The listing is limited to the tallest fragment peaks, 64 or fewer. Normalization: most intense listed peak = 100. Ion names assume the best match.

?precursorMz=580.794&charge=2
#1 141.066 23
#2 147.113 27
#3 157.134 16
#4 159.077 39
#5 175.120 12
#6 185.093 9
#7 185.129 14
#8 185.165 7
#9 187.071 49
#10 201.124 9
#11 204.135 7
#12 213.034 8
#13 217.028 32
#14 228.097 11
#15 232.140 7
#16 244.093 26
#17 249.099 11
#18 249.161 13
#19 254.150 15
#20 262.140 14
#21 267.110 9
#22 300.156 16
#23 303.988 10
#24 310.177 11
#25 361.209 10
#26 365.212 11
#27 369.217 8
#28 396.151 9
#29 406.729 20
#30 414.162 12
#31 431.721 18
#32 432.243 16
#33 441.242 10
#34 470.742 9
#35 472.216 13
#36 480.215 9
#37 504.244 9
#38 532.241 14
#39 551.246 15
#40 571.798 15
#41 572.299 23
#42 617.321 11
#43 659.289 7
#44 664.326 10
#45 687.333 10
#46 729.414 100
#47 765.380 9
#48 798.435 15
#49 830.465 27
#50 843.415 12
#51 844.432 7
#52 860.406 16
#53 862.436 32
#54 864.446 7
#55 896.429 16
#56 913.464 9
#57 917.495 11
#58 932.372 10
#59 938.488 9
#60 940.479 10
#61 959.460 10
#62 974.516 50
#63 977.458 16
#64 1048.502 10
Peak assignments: y1 147.11, y2 262.14, y3 361.21, y4 432.24, y7 729.41, y7²⁺ 365.21, y8 830.47, y9 917.50, y10 974.52, b2 187.07, b3 244.09, y8-H2O²⁺ 406.73, b5-H2O 414.16, a2 159.08, internal LA-CO 157.13, internal PS 185.09, internal LA 185.13, internal SL 201.12
Putative IDs:
#1 GEGSTPSLAVDK [very high, 99%]
Formula: C48H81N13O20 | Calculated monoisotopic mass: 1159.5721 Da | Explained intensity: 45% | Stretches of unproven order: G1-E2, P6-L8

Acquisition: The sample was taken from Bos taurus. Recorded for this sample: material: testes parenchyma. Protease for the digest: trypsin. Instrument: Q Exactive; fragmentation: HCD.